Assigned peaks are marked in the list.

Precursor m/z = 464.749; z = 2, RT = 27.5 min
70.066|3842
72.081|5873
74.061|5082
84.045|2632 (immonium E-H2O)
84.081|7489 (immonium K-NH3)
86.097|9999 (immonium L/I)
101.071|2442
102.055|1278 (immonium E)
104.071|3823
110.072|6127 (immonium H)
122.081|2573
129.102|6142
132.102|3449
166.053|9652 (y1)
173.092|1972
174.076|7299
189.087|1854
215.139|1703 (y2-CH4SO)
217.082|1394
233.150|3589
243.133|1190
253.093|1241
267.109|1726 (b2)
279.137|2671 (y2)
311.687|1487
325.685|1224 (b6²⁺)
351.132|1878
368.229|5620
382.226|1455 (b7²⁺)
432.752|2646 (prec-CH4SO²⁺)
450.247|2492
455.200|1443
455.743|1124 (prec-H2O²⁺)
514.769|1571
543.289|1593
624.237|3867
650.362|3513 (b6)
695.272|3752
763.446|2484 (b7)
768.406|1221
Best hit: HEKAALIM(ox)
Probability: 90%
Other candidates: none in contention
Elemental formula: C40H69N11O12S
Source protein: Cleavage stimulation factor subunit 2 (CSTF2, P33240)
Position in protein: 535-542
Species: Homo sapiens
Precursor neutral mass: 927.483 Da
Order not fixed by the main ion series: H1-E2, K3-L6

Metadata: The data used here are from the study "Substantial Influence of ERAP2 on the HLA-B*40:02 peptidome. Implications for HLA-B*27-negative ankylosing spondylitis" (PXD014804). The origin of the sample is Homo sapiens. Sample details: strain: HMy2.C1R transfected with HLA-B*40:02; material: B lymphoblastoid cells; extract: HLA class I-bound peptides (W6/32 immunoaffinity, acid elution). Data were acquired on peptides that had not been treated with a protease. Mass spectrometer: Q Exactive. Fragmentation method: HCD.